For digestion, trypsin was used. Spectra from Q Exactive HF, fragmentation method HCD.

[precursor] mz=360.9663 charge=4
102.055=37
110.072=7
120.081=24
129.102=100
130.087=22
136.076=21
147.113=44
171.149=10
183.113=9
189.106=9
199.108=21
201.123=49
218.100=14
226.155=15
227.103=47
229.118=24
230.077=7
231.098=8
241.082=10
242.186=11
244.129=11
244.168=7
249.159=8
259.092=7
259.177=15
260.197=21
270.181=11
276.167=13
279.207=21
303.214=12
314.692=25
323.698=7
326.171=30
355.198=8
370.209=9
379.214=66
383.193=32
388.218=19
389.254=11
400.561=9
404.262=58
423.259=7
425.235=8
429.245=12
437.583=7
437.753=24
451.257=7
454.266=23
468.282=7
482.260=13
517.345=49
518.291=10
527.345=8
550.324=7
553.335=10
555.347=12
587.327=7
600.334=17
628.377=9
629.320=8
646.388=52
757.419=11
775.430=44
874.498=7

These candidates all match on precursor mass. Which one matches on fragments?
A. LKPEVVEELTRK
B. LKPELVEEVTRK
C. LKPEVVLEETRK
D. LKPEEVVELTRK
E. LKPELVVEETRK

Candidate A: LKPEVVEELTRK.

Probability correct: 0.99
Assignments: 102.055 immonium E, 129.102 y1-H2O, 130.087 y1-NH3, 147.113 y1, 199.108 int(PE-CO), 201.123 int(EV-CO), 226.155 int(KP), 227.103 int(PE), 229.118 int(EV), 231.098 int(EE-CO), 241.082 int(EE-H2O), 242.186 b2, 259.092 int(EE), 259.177 y4^2+, 303.214 y2, 314.692 y5-H2O^2+, 323.698 y5^2+, 326.171 int(PEV), 355.198 int(KPE), 379.214 y6-H2O^2+, 388.218 y6^2+, 400.561 y10^3+, 404.262 y3, 437.753 y7^2+, 451.257 b4-NH3, 454.266 int(KPEV), 468.282 b4, 517.345 y4, 550.324 b5-NH3, 600.334 y10^2+, 628.377 y5-H2O, 646.388 y5, 757.419 y6-H2O, 775.430 y6, 874.498 y7